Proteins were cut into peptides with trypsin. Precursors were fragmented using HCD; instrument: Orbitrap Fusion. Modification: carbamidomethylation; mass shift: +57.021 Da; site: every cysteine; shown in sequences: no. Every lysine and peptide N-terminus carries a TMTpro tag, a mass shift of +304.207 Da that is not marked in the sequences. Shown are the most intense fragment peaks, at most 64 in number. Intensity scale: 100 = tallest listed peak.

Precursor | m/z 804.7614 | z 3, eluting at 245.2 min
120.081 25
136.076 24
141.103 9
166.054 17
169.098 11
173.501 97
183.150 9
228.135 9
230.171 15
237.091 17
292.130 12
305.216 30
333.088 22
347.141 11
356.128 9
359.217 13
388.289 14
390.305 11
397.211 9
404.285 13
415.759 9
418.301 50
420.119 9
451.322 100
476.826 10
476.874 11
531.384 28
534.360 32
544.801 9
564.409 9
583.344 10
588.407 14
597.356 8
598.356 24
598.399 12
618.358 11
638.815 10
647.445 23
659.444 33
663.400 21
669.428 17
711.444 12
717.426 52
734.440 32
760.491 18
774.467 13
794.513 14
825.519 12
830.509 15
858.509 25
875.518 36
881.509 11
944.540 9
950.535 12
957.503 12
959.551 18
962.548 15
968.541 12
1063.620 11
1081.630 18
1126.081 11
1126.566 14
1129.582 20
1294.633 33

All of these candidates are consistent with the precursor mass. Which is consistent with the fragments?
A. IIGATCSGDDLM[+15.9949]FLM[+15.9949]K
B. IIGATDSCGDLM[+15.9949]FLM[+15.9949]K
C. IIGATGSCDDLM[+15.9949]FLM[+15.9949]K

(B)
In terms of matched b and y ions, the counts are 10 for A, 12 for B and 10 for C.

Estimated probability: 90%
Interpreted peaks: 451.322 [y1+], 598.356 [y2+], 711.444 [y3+], 858.509 [y4+], 418.301 [b1+], 531.384 [b2+], 588.407 [b3+], 659.444 [b4+], 760.491 [b5+], 875.518 [b6+], 962.548 [b7+], 1294.633 [b10+], 534.360 [y2-CH4SO+], 647.445 [y3-CH4SO+], 794.513 [y4-CH4SO+], 944.540 [b7-H2O+], 390.305 [a1+], 333.088 [int. CGD], 420.119 [int. DSCG], 120.081 [immonium F], 305.216 [cleaved tag]